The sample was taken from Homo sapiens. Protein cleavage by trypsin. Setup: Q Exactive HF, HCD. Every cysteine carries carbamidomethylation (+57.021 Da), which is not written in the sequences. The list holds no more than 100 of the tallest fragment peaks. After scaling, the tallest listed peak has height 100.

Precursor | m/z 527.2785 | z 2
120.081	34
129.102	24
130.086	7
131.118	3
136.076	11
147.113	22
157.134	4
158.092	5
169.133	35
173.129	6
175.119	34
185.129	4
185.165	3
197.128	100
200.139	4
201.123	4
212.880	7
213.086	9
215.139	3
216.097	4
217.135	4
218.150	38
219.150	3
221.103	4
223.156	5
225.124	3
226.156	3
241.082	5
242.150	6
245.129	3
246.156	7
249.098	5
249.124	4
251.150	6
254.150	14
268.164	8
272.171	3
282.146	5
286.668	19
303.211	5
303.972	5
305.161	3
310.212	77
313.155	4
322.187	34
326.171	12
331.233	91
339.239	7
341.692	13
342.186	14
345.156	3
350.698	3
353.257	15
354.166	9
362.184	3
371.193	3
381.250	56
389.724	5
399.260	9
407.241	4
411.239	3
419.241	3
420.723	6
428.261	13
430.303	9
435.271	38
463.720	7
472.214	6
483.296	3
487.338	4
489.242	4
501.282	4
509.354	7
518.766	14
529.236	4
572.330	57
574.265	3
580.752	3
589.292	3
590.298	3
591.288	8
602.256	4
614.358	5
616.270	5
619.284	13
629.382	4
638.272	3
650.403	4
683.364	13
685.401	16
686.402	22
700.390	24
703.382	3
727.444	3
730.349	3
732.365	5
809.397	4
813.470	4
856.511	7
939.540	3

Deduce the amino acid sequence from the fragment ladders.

A precursor at m/z 527.2785 with charge 2+ means a neutral mass of 1052.542 Da.

Start at 19.018 (water plus a proton) and follow the y series from the C-terminus:
y1 175.119: +156.101 = R
y2 322.187: +147.068 = F
y3 435.271: +113.084 = L/I
y4 572.330: +137.059 = H
y5 700.390: +128.060 = Q
y6 813.470: +113.080 = L/I
From: last y ion; to: whole peptide (MH+); difference: 240.08 = a stretch of undetermined residues

b series from the N-terminal end, starting value H+ (1.007):
b ion 241.082: +240.075 = a stretch of undetermined residues
b ion 354.166: +113.084 = L/I
b ion 619.284: +265.118 = a gap that could be H + Q
b ion 732.365: +113.081 = L/I
Subtract the last b ion from the whole peptide (MH+, less water): 303.17 = a gap that could be F + R

Reading, N- to C-terminus: [240.075]LQHLFR (unresolved stretches are given as masses). L is written for L/I.

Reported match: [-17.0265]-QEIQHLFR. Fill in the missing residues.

The gap of 240.075 is [-17.0265]-QE, calculated 240.075.
Total: 1052.540 Da calculated, 1052.542 Da from the precursor.

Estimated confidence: 99%
Annotated peaks:
y1: 175.12
y2: 322.19
y3: 435.27
y4: 572.33
y4++: 286.67
y5: 700.39
y5++: 350.70
y6: 813.47
y6++: 407.24
b2: 241.08
b3: 354.17
b5: 619.28
b6: 732.37
y1-NH3: 158.09
y2-NH3: 305.16
y5-NH3: 683.36
y5-NH3++: 342.19
b5-NH3: 602.26
a2: 213.09
a3: 326.17
a5: 591.29
p-NH3++: 518.77
internal-EIQ: 371.19
immonium F: 120.08